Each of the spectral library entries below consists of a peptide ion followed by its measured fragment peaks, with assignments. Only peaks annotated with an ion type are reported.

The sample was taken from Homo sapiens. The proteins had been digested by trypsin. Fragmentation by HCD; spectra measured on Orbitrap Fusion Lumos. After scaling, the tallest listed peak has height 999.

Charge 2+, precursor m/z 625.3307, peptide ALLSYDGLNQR
* 136.075:85 [imm Y]
* 157.133:317 [a2]
* 173.128:47 [internal LS-CO]
* 175.118:45 [y1]
* 185.127:461 [b2]
* 201.122:150 [internal LS]
* 298.211:130 [b3]
* 367.232:51 [b4-H2O]
* 385.242:59 [b4]
* 417.216:103 [y3]
* 433.209:56 [y7++]
* 524.261:46 [y9-H2O++]
* 530.297:47 [y4]
* 533.267:87 [y9++]
* 587.323:324 [y5]
* 702.349:464 [y6]
* 865.411:499 [y7]
* 934.434:55 [y8-H2O]
* 952.442:999 [y8]
* 1047.518:27 [y9-H2O]
* 1065.525:438 [y9]
Match confidence: high, 99%

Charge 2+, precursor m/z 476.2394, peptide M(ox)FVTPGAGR
* 120.080:128 [imm F]
* 175.117:434 [y1]
* 267.114:591 [a2]
* 295.109:269 [b2]
* 330.178:208 [b3-CH4SO]
* 394.176:378 [b3]
* 444.238:442 [precursor-CH4SO++]
* 457.249:943 [y5]
* 558.296:999 [y6]
* 657.363:810 [y7]
* 804.432:125 [y8]
Match confidence: high, 99%

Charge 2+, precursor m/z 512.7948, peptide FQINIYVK
* 101.070:19 [imm Q]
* 120.080:695 [imm F]
* 129.101:73 [y1-H2O]
* 130.085:53 [y1-NH3]
* 136.075:46 [imm Y]
* 147.111:149 [y1]
* 228.132:65 [internal IN]
* 246.179:59 [y2]
* 259.106:98 [b2-NH3]
* 276.132:430 [b2]
* 341.216:65 [internal INI]
* 391.194:34 [internal NIY]
* 409.242:123 [y3]
* 439.258:26 [y7++]
* 490.264:38 [internal NIYV]
* 504.277:136 [precursor-NH3++]
* 522.326:33 [y4]
* 619.336:28 [y5-NH3]
* 636.367:247 [y5]
* 749.450:999 [y6]
* 860.481:263 [y7-NH3]
* 877.507:160 [y7]
Match confidence: high, 99%